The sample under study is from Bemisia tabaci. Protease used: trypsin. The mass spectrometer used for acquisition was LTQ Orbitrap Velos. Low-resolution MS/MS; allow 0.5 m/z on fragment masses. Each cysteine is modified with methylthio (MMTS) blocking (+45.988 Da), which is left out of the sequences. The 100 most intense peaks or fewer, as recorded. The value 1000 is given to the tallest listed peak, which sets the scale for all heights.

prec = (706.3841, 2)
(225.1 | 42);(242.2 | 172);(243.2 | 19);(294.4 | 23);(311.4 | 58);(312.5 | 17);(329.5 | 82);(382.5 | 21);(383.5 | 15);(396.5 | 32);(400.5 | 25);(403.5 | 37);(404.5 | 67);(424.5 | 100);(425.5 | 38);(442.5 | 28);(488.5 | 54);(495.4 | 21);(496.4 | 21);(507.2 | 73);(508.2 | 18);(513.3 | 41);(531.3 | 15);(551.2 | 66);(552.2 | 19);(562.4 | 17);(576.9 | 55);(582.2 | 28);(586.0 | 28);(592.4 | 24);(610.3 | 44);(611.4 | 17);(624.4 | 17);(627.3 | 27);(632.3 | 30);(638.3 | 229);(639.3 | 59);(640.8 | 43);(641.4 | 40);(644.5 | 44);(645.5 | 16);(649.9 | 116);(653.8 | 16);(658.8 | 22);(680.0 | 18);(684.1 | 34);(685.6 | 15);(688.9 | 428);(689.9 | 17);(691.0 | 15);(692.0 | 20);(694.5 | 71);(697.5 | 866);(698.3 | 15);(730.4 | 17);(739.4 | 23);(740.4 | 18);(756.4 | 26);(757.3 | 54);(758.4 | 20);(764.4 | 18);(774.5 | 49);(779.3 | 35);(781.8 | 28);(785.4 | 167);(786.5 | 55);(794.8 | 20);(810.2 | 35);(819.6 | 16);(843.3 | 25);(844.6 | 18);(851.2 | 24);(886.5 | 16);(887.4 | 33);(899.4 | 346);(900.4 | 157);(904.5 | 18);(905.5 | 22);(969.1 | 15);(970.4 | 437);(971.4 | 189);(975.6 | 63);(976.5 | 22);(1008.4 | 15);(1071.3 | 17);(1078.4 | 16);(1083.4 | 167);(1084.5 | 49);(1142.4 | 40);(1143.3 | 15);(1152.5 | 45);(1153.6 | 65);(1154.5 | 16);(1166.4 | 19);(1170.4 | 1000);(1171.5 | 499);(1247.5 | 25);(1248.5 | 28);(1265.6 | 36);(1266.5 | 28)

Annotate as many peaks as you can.
551.2 (y5); 638.3 (y6 +S); 785.4 (y7 +F); 899.4 (y8 +N); 970.4 (y9 +A); 1083.4 (y10 +L); 1170.4 (y11 +S); 649.9 (y12^2 +Q); 242.2 (b2 +IQ); 329.5 (b3 +S); 513.3 (b5 +LA); 627.3 (b6 +N); 774.5 (b7 +F); 1265.6 (b12); 1152.5 (y11-H2O); 1153.6 (y11-NH3); 225.1 (b2-NH3); 424.5 (b4-H2O); 495.4 (b5-H2O); 610.3 (b6-NH3); 756.4 (b7-H2O); 757.3 (b7-NH3); 843.3 (b8-H2O); 1247.5 (b12-H2O); 1248.5 (b12-NH3); 697.5 (p-H2O^2); 425.5 (b4-H2O M+1); 552.2 (y5 M+1); 611.4 (b6-NH3 M+1); 639.3 (y6 M+1); 758.4 (b7-NH3 M+1); 786.5 (y7 M+1); 900.4 (y8 M+1); 971.4 (y9 M+1); 1084.5 (y10 M+1); 1154.5 (y11-NH3 M+1); 1171.5 (y11 M+1); 1266.5 (b12 M+1)

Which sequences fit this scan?
IQSLANFSFSAVK
Posterior probability: 0.99
Alternatives: none close

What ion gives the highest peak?
m/z 1170.4, ion y11, the last 11 residues (SLANFSFSAVK), charge 1+.

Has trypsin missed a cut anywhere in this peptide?
Missed sites: 0.

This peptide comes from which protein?
Cystatin domain-containing protein (A0A9E8AH33), residues 51 to 63.